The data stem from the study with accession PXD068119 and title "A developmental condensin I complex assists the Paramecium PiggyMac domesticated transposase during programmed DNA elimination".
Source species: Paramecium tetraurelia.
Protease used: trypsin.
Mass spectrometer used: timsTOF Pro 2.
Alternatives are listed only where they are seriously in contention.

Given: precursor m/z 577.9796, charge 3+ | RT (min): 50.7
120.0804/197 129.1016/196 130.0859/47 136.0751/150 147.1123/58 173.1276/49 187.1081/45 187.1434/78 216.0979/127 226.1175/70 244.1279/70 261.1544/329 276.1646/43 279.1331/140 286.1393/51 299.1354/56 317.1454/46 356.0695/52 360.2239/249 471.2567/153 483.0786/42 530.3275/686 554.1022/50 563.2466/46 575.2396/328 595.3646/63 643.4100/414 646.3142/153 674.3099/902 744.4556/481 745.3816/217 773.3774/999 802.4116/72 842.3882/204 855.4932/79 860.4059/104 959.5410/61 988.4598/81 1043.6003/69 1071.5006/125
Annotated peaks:
mz,ion
147.1123,y1
261.1544,y2
360.2239,y3
530.3275,y5
643.4100,y6
744.4556,y7
959.5410,y9
575.2396,b5
674.3099,b6
773.3774,b7
860.4059,b8
988.4598,b9
129.1016,y1-H2O
130.0859,y1-NH3
244.1279,y2-NH3
855.4932,y8-NH3
842.3882,b8-H2O
1071.5006,b10-H2O
646.3142,a6
745.3816,a7
187.1081,int VS
216.0979,int SQ
299.1354,int SQT-H2O
317.1454,int SQT
Leading candidate: TSDRDVVSQTIGLVNK (99%)
Formula: C72H126N22O27
Error: +0.4 ppm
Bonds covered: 10 of 15
Neutral mass: 1730.917 Da
Stretches of unproven order: T1-D5, G12-L13